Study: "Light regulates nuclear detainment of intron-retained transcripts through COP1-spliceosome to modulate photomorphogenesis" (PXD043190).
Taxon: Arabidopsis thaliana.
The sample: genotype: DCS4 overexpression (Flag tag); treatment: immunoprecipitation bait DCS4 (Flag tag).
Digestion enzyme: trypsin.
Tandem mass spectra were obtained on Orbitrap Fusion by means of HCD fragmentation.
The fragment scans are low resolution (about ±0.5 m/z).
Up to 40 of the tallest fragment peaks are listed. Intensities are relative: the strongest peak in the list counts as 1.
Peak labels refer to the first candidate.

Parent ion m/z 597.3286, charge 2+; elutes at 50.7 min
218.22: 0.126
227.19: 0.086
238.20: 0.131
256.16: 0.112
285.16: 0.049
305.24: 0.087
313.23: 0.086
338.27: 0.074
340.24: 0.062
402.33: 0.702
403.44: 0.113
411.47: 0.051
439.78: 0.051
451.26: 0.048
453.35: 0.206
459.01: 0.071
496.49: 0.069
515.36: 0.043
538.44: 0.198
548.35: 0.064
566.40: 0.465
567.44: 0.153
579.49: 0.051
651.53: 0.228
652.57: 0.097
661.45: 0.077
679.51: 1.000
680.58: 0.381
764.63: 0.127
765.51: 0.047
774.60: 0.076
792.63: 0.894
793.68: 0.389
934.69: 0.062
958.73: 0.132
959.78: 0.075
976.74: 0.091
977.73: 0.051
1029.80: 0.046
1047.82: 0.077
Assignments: 218.22 -> y3, 305.24 -> y4, 402.33 -> y5, 515.36 -> y6, 227.19 -> b2, 566.40 -> b5, 679.51 -> b6, 792.63 -> b7, 976.74 -> b9, 1047.82 -> b10, 411.47 -> b4-18, 548.35 -> b5-18, 661.45 -> b6-18, 774.60 -> b7-18, 958.73 -> b9-18, 1029.80 -> b10-18, 538.44 -> a5, 651.53 -> a6, 764.63 -> a7, 403.44 -> y5 iso1, 567.44 -> b5 iso1, 680.58 -> b6 iso1, 793.68 -> b7 iso1, 959.78 -> b9-18 iso1, 977.73 -> b9 iso1
Matches:
  LLDSHLIPSAGA | 0.99
Modified residues: none | Calculated mass: 1192.6452 Da | Precursor mass error: -2.1 ppm | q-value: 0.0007 | Precursor neutral mass: 1192.643 Da